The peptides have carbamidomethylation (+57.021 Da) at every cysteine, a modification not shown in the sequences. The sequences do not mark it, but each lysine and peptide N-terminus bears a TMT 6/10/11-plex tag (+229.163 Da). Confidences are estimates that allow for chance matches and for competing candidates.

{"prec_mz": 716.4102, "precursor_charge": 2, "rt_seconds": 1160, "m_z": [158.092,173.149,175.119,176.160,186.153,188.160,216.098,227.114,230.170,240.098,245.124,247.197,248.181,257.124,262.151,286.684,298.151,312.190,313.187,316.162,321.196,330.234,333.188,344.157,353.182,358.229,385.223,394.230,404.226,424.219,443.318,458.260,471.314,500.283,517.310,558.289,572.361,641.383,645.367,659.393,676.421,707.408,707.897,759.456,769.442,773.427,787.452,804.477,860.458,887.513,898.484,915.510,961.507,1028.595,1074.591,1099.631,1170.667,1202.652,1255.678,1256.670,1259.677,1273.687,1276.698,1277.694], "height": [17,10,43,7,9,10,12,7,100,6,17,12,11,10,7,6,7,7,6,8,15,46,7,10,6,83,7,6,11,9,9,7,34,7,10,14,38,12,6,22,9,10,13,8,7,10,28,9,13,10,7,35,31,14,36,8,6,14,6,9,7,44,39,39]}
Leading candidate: QLTSQQLAASR
Reliability: almost certain, 99%
Mods: only the fixed ones
Elemental formula: C57[13C]4H107N18[15N]O20
Calculated monoisotopic mass: 1430.8044 Da
Fragment annotation: 230.17 is tag ion, 358.23 is b1, 330.23 is a1, 175.12 is y1, 572.36 is b3, 1074.59 is y10, 915.51 is b6, 471.31 is b2, 961.51 is y9, 787.45 is b5, 659.39 is b4, 158.09 is y1-NH3, 245.12 is y2-NH3, 1028.60 is b7, 707.90 is prec-NH3 2+, 860.46 is y8, 216.10 is int. SQ, 641.38 is b4-H2O, 404.23 is y4, 707.41 is prec-H2O 2+, 773.43 is y7, 517.31 is y5, 887.51 is a6, 257.12 is int. QQ, 344.16 is int. SQQ, 443.32 is a2, 1099.63 is b8, 759.46 is a5, 316.16 is y3-NH3, 898.48 is b6-NH3, 333.19 is y3, 262.15 is y2, 769.44 is b5-H2O, 500.28 is y5-NH3, 1170.67 is b9, 645.37 is y6, 313.19 is int. QLA

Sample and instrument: Origin (species): Rattus norvegicus. The sample: material: whole brain. The proteins underwent trypsin digestion. These are HCD spectra acquired on Orbitrap Fusion.